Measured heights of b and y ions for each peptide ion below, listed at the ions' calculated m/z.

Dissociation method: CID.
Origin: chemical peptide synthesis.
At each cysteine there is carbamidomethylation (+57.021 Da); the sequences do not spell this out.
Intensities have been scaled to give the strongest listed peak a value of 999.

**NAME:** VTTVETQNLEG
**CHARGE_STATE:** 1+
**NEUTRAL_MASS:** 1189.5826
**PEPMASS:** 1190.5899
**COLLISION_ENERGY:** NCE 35
Peak m/z          RelativeIntensity label
530.28            10                b5
560.27            40                y5
631.33            20                b6
661.32            60                y6
759.39            140               b7
790.36            110               y7
873.43            220               b8
889.43            30                y8
986.52            999               b9
990.47            30                y9
1091.52           10                y10
1115.56           739               b10
//

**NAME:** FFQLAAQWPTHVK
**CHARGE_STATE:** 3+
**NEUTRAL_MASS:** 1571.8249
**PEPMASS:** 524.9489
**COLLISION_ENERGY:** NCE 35
Peak m/z          RelativeIntensity label
242.65            30                y4++
246.18            10                y2
291.17            90                y5++
295.14            210               b2
383.24            20                y3
384.21            80                y6++
423.20            140               b3
448.24            70                y7++
484.29            160               y4
519.28            200               y9++
536.29            50                b4
575.82            500               y10++
581.34            370               y5
607.32            140               b5
639.85            999               y11++
664.33            30                b11++
678.36            240               b6
713.39            330               y12++
767.42            150               y6
806.42            130               b7
992.50            40                b8
//

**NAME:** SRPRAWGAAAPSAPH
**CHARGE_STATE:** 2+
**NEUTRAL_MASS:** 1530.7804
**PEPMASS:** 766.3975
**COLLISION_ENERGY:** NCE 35
Peak m/z          RelativeIntensity label
253.13            428               y2
508.25            571               y5
512.78            143               b10++
596.30            143               y12++
604.82            428               b12++
640.34            999               b13++
688.86            856               b14++
1024.54           428               b10
1035.50           143               y11
1279.67           428               b13
1288.65           571               y13
1376.72           143               b14
//